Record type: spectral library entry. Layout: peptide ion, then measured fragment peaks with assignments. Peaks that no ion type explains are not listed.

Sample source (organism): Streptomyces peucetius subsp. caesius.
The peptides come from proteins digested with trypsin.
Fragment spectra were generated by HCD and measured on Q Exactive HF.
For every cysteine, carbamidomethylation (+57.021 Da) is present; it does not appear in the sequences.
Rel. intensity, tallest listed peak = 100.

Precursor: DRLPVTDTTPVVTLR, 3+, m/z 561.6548
169.134 33 int PV-CO
175.119 29 y1
186.124 18 y3-H2O^2
189.088 14 int TD-CO
197.129 23 int PV
199.072 10 int TD-H2O
215.140 6 int TL
217.082 23 int TD
241.639 7 b4^2
272.133 10 b2
288.203 5 y2
342.724 19 y6^2
385.220 18 b3
389.250 11 y3
390.209 23 b7-H2O^2
488.319 44 y4
491.252 9 b9-H2O^2
553.345 13 a5
581.343 33 b5
587.391 22 y5
664.381 5 b6-H2O
682.389 14 b6
684.441 100 y6
785.485 6 y7
797.418 35 b7
880.456 21 b8-H2O
999.510 7 b9
P(correct): 0.99

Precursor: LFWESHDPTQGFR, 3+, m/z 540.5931
120.081 100 immonium F
159.092 24 immonium W
175.119 20 y1
186.087 6 int QG
225.099 15 int SH
233.166 43 a2
253.094 14 int HD
261.160 6 b2
306.160 7 int FW-CO
334.152 6 int FW
340.126 14 int SHD
379.208 10 y3
469.165 5 int ESHD
479.229 9 y8^2
507.265 5 y4
522.745 10 y9^2
578.265 5 y10-H2O^2
671.791 9 y11-NH3^2
680.305 6 y11^2
688.346 5 y6-NH3
705.368 87 y6
820.393 20 y7
1044.476 9 y9
P(correct): 0.99

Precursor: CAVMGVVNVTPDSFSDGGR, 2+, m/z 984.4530
158.092 10 y1-NH3
175.119 36 y1
204.080 27 a2
213.086 7 int PD
231.118 7 int VM
232.075 51 b2
288.137 12 int VMG
289.162 56 y3
313.187 7 int VVN
331.144 100 b3
491.211 13 y5
519.209 13 b5
618.269 20 b6
725.319 48 y7
937.394 57 y9
1038.452 64 y10
1137.512 24 y11
1251.566 51 y12
1350.627 52 y13
1449.674 12 y14
1506.721 34 y15
1637.745 12 y16
1638.741 20 y16 M+1
P(correct): 0.99

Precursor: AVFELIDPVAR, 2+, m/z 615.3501
86.097 28 immonium L/I
120.081 75 immonium F
143.118 35 a2
158.092 4 y1-NH3
169.134 6 int PV-CO
171.113 20 b2
175.119 22 y1
197.129 10 int PV
229.117 5 int ID
249.124 16 int FE-CO
268.165 4 int PVA
277.119 33 int FE
318.181 14 b3
390.203 9 int FEL
442.278 100 y4
447.223 5 b4
557.305 19 y5
670.391 26 y6
783.474 30 y7
912.514 15 y8
1059.577 9 y9
P(correct): 0.99

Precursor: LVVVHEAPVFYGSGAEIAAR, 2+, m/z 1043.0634
171.150 3 int VV-CO
175.119 8 y1
185.165 13 a2
199.145 2 int VV
209.140 3 int VH-CO
213.160 33 b2
237.135 9 int VH
239.114 4 int HE-CO
249.099 5 int HE-H2O
267.109 17 int HE
312.228 33 b3
317.192 3 y3
320.135 16 int HEA-H2O
336.203 6 int VVH
338.146 12 int HEA
366.180 11 int VHE
383.303 3 a4
411.298 6 b4
430.278 7 y4
435.275 2 int VVVH
437.212 8 int VHEA
520.360 11 a5
548.355 18 b5
677.398 31 b6
687.376 2 y7
720.441 4 a7
748.436 20 b7
774.404 3 y8
831.432 12 y9
837.915 8 y16^2
887.450 2 y17^2
936.987 2 y18^2
994.496 9 y10
1141.563 15 y11
1240.641 5 y12
1337.686 100 y13
1390.711 2 y14-H2O
1408.721 50 y14
1519.752 5 y15-H2O
1537.767 35 y15
1674.828 23 y16
1773.896 4 y17
P(correct): 0.99

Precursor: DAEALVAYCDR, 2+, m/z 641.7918
102.055 22 immonium E
136.076 20 immonium Y
157.133 8 int AL-CO
158.092 28 y1-NH3
159.077 65 a2
171.113 19 int VA
173.092 15 int AE-CO
175.119 67 y1
185.129 13 int AL
187.072 88 b2
201.088 34 int AE
272.124 11 int AEA
290.145 8 y2
298.102 9 b3-H2O
316.114 68 b3
387.151 50 b4
433.150 10 y3-NH3
450.177 15 y3
500.235 18 b5
596.211 9 y4-NH3
613.239 40 y4
684.277 95 y5
783.346 100 y6
896.427 47 y7
967.468 25 y8
P(correct): 0.99